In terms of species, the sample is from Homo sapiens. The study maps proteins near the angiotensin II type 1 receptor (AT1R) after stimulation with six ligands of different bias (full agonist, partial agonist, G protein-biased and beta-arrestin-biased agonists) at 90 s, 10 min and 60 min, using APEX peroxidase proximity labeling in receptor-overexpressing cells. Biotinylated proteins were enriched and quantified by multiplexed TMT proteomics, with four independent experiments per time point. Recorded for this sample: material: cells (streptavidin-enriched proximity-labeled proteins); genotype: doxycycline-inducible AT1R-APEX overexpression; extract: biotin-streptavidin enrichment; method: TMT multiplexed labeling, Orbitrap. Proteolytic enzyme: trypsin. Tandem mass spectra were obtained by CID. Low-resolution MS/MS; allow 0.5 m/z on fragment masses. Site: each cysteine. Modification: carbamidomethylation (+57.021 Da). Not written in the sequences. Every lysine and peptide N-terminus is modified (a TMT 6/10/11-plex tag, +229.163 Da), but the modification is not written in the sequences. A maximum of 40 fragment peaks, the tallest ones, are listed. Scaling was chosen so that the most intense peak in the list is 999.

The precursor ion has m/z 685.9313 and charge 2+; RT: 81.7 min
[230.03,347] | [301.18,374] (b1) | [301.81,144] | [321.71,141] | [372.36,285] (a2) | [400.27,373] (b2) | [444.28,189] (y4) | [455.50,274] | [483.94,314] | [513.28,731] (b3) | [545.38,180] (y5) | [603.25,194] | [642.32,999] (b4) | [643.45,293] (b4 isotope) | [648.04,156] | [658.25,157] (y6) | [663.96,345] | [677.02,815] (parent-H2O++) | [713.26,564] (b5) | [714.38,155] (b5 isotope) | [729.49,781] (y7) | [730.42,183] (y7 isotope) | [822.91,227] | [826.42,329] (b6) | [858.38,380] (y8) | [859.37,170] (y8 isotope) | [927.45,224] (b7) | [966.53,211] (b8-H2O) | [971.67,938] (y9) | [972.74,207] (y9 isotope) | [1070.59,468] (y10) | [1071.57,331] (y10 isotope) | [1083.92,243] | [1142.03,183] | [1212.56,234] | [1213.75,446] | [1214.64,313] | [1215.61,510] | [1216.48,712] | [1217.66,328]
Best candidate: AVLEALTGVLR, secure, 99%
Explained intensity: 65%
Bonds covered: 7 of 10
Protein match: Importin-4 (IPO4, Q8TEX9)
Residues: 770-780
Organism: Homo sapiens
Measured neutral mass: 1369.848 Da
Specificity: one end was not made by the enzyme
Order taken from the database: G8-R11